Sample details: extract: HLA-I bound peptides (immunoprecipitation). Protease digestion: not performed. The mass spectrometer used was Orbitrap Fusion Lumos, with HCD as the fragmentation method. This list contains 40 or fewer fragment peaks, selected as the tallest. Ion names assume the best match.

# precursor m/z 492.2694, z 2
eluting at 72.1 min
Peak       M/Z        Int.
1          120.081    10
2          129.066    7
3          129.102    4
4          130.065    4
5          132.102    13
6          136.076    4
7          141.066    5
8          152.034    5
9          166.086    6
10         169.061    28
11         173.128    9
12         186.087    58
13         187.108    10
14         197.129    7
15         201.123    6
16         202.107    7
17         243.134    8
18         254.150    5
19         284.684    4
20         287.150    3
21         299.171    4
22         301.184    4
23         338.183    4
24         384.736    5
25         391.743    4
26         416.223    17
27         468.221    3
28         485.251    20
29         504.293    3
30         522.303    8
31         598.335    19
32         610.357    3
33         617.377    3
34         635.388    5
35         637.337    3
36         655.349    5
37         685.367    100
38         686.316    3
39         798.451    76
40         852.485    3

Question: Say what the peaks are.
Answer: 338.183 [y2], 485.251 [y3], 598.335 [y4], 685.367 [y5], 798.451 [y6], 186.087 [b2], 299.171 [b3], 468.221 [y3-NH3], 169.061 [b2-NH3], 173.128 [internal-IS-CO], 201.123 [internal-IS], 504.293 [internal-SIFR], 120.081 [imm F], 136.076 [imm Y]

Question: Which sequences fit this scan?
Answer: GQISIFRY (0.99)

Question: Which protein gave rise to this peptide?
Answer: Attractin (ATRN, O75882), residues 737 to 744.